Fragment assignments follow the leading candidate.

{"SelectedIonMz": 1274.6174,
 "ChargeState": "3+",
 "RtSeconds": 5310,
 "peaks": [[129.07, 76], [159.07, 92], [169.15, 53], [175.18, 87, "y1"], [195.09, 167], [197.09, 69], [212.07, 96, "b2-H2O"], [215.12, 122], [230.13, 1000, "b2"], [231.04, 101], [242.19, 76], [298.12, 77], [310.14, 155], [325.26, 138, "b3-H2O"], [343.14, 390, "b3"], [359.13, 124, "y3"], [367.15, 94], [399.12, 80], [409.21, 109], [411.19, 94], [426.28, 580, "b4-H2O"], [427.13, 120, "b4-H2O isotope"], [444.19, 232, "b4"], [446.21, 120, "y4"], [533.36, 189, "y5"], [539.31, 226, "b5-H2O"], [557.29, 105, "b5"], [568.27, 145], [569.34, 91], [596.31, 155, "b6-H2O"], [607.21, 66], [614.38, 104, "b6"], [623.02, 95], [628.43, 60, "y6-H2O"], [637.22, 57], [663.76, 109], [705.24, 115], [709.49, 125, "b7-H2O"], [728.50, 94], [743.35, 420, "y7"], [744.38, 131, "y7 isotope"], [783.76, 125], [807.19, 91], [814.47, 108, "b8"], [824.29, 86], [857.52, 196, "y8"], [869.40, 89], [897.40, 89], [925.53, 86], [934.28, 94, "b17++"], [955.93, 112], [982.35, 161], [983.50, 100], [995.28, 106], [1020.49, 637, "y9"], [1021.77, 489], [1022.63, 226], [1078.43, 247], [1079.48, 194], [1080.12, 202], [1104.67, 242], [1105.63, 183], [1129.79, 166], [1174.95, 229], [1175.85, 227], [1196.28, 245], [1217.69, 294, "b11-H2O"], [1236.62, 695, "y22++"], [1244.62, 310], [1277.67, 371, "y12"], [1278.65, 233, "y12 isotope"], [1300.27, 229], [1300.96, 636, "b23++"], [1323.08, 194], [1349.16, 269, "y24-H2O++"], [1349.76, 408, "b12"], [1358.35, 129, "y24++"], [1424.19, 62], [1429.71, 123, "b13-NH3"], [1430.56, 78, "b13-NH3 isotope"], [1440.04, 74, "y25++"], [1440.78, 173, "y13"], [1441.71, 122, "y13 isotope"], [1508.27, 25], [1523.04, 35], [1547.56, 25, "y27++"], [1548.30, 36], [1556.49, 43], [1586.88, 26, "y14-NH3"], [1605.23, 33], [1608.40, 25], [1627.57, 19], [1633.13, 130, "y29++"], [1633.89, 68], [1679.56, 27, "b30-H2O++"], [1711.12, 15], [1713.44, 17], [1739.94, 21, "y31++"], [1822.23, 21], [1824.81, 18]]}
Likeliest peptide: TQLTIGLSEYENPVHSPYTSYYGSIYNPLSSPSR picked at isotope +1 (90%)
Modified residues: none
Monoisotopic mass: 3819.8268 Da
Intensity explained: 57%
Protein: FERM domain-containing protein 4B (Frmd4b, Q920B0)
Neutral mass: 3820.830 Da (M+1 peak)
Order not fixed by the main ion series: T1-Q2, E11-N12, P13-P17, Y18-Y21, S24-I25, P28-L29, P32-S33

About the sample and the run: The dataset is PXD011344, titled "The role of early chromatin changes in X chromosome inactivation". Derived from Mus musculus. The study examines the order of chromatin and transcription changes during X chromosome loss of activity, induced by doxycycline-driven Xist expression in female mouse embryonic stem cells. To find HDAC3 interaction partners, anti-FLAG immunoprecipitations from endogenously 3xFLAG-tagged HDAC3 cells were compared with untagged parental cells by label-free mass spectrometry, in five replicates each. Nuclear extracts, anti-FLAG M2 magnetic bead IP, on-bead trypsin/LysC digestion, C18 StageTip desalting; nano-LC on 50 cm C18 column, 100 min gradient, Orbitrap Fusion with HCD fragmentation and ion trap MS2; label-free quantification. The sample was digested using trypsin. Tandem mass spectra were obtained on Orbitrap Fusion by means of HCD fragmentation. Low-resolution MS/MS; allow 0.5 m/z on fragment masses.